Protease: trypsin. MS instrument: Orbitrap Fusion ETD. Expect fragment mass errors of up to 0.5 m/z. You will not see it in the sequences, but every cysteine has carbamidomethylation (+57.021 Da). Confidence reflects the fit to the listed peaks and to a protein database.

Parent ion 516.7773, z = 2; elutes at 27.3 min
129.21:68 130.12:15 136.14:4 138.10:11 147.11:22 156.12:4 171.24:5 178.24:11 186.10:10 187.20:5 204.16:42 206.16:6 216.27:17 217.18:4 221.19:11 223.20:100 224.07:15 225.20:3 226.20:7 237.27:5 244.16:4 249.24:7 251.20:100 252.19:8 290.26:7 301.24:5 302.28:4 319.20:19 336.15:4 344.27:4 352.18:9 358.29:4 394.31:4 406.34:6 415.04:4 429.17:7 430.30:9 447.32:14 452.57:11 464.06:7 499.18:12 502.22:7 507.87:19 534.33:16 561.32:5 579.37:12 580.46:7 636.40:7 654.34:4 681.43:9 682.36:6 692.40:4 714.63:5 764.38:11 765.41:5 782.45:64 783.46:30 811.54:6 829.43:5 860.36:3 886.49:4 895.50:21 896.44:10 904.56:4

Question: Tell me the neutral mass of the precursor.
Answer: Take the m/z, subtract 1.00728, multiply what remains by 2, and you get 1031.540 Da.

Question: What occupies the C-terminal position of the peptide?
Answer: Residue: lysine (K).

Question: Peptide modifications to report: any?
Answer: No, none.

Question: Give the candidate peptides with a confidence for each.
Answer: HLTFSKDGK
Certainty: secure

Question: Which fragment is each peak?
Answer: a2 at 223.20 | b2 at 251.20 | y1-H2O at 129.21 | y7 at 782.45 | y2 at 204.16 | y7 iso1 at 783.46 | y1 at 147.11 | y8 at 895.50 | parent-H2O^2+ at 507.87 | y3 at 319.20 | y5 at 534.33 | y4 at 447.32 | b4 at 499.18 | y7-H2O at 764.38 | y8 iso1 at 896.44 | y2-H2O at 186.10 | y4-NH3 at 430.30 | y6 at 681.43 | b3 at 352.18 | b7-H2O at 811.54 | y3-H2O at 301.24 | b7 at 829.43 | b8 at 886.49

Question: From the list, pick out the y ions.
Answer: y1, y2, y3, y4, y5, y6, y7 and y8.

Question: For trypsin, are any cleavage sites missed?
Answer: Missed cleavage count: 1; located after K6.

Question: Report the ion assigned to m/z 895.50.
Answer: For m/z 895.50, the assignment is y8: the last 8 residues (LTFSKDGK), charge 1+.